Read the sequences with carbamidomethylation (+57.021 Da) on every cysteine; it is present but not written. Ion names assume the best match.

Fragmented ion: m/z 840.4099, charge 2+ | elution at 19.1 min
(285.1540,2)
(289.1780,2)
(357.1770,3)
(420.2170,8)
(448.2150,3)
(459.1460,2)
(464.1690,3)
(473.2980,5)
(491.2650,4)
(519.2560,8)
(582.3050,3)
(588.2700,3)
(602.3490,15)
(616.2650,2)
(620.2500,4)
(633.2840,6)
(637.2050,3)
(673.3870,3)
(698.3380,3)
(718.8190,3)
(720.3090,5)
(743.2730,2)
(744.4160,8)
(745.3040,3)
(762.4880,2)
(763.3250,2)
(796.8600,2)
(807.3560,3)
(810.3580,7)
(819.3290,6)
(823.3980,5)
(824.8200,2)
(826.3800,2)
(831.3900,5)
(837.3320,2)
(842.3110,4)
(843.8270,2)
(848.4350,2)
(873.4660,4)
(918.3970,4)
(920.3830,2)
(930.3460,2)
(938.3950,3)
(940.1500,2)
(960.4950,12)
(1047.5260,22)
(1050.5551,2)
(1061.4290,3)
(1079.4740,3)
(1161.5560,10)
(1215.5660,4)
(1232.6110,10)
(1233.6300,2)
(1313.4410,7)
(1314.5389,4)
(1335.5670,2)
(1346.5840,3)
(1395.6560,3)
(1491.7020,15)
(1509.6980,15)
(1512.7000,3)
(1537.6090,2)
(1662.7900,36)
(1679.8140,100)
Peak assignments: 473.2980 y4; 602.3490 y5 +E; 673.3870 y6 +A; 744.4160 y7 +A; 873.4660 y8 +E; 960.4950 y9 +S; 1047.5260 y10 +S; 1161.5560 y11 +N; 1232.6110 y12 +A; 1395.6560 y13 +Y; 698.3380 y13^2+; 1509.6980 y14 +N; 285.1540 b3 +AVN; 448.2150 b4 +Y; 519.2560 b5 +A; 633.2840 b6 +N; 807.3560 b8 +SS; 1335.5670 b13; 1215.5660 y12-NH3; 1491.7020 y14-H2O; 616.2650 b6-NH3; 918.3970 b9-H2O; 1061.4290 b11-NH3; 831.3900 precursor-H2O^2+; 1679.8140 precursor; 357.1770 internal EQV
Peptide candidates: {"AVNYANSSEAAEQVVK": "99%"}
Mods: none
Precursor error: -6.5 ppm
Share of listed intensity explained: 64%
Backbone bonds with an ion: 12 of 15
Order not shown by the fragments: A1-V2, V14-K16

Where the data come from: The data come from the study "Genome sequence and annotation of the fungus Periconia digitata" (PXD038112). The analysed material came from Periconia digitata. Experimental condition: strain: Y3 (CNCM I-4278); material: mycelium. Protein digestion was performed with trypsin. What were the spectra measured on? timsTOF Pro.